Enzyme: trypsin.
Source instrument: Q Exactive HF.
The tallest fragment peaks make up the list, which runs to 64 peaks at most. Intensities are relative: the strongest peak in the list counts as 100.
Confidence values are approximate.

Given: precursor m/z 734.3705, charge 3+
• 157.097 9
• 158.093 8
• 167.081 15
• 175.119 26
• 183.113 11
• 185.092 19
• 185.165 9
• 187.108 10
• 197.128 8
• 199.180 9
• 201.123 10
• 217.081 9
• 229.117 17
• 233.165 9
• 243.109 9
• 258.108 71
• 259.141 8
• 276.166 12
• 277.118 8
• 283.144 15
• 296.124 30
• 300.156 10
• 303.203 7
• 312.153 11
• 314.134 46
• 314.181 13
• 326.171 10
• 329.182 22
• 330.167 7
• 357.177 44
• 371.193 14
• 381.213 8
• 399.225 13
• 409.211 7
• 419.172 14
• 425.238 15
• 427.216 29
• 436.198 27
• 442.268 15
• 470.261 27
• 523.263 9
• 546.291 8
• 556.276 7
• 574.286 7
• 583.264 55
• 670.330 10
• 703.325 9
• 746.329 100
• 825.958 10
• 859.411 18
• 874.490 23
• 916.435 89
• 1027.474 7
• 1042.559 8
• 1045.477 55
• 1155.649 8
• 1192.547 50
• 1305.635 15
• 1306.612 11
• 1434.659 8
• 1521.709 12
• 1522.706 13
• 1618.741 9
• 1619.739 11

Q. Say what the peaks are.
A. y5 746.329; y7 916.435; b3 258.108; y4 583.264; y8 1045.477; y9 1192.547; int PSE 314.134; b4 357.177; int PSE-H2O 296.124; int LPSE 427.216; b5 470.261; y3 436.198; y1 175.119; a4 329.182; int PS 185.092; y6 859.411; int Q(+0.98)V 229.117; a5 442.268; int PS-H2O 167.081; y10 1305.635; y3-NH3 419.172; y12 iso1 1522.706; y12 1521.709; y2 276.166; int SEL-H2O 312.153; y13 iso1 1619.739; int AQ(+0.98)V 300.156; int Q(+0.98)V-CO 201.123; int SE 217.081; int PSELFE 703.325; int PS-CO 157.097; y13 1618.741; y1-NH3 158.093; int FE 277.118; y11 1434.659; y2-NH3 259.141; int SEL 330.167; int PSELF 574.286; y8-H2O 1027.474

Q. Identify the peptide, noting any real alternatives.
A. GAQ(+0.98)VILPSELFEGIYFC(+57.02)TR
Estimated confidence: 0.95

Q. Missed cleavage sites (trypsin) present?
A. No.

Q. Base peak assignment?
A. m/z 746.329 is y5: the last 5 residues (YFCTR), charge 1+.

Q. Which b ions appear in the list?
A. b3, b4 and b5.